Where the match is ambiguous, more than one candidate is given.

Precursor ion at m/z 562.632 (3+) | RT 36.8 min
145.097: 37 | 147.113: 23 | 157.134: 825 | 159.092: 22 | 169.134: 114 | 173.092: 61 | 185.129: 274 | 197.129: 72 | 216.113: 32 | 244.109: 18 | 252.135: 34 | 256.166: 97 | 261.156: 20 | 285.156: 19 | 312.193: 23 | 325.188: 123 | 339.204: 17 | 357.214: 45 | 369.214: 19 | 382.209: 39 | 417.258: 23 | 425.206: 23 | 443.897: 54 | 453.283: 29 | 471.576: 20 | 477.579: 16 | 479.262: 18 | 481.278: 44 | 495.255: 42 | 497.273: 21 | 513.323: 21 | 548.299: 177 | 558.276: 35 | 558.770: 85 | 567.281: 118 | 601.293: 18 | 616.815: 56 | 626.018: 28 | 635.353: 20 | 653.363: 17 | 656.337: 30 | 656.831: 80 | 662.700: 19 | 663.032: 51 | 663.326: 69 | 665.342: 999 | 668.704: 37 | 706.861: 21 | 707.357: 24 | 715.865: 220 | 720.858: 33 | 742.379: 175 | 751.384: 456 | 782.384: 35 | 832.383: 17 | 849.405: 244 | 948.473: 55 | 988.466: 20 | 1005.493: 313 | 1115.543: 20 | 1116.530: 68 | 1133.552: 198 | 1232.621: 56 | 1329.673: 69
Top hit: AIATPVQGVWDMRNK
Certainty: very high
Lower-ranked matches: none in contention
Modifications: none
Formula: C74H120N22O21S
Theoretical neutral mass: 1684.8719 Da
Intensity explained: 91%
Measured neutral mass: 1684.874 Da
Explained peaks: AT-CO internal (145.097) | y1 (147.113) | a2 (157.134) | imm. W (159.092) | PV-CO internal (169.134) | AT internal (173.092) | b2 (185.129) | PV internal (197.129) | b3 (256.166) | y2 (261.156) | VQG internal (285.156) | PVQ internal (325.188) | b4-H2O (339.204) | b4 (357.214) | ATPV internal (369.214) | PVQG internal (382.209) | y3 (417.258) | y6^2 (425.206) | y12^3 (477.579) | PVQGV internal (481.278) | y4 (548.299) | y9-H2O^2 (558.276) | y9-NH3^2 (558.770) | y9^2 (567.281) | y10^2 (616.815) | y11-H2O^2 (656.337) | y11-NH3^2 (656.831) | y5 (663.326) | y11^2 (665.342) | y12-H2O^2 (706.861) | y12-NH3^2 (707.357) | y12^2 (715.865) | y13-H2O^2 (742.379) | y13^2 (751.384) | y6-NH3 (832.383) | y6 (849.405) | y7 (948.473) | y8-NH3 (988.466) | y8 (1005.493) | y9-H2O (1115.543) | y9-NH3 (1116.530) | y9 (1133.552) | y10 (1232.621) | y11 (1329.673)

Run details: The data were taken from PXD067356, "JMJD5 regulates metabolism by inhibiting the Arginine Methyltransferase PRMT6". Species in the dataset: Homo sapiens and Mus musculus. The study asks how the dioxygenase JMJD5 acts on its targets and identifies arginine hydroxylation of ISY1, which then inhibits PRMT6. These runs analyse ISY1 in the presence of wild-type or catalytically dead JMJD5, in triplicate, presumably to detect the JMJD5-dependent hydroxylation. Recorded for this sample: genotype: JMJD5 catalytically dead mutant. Protease: trypsin. Instrument: Orbitrap Fusion Lumos, HCD.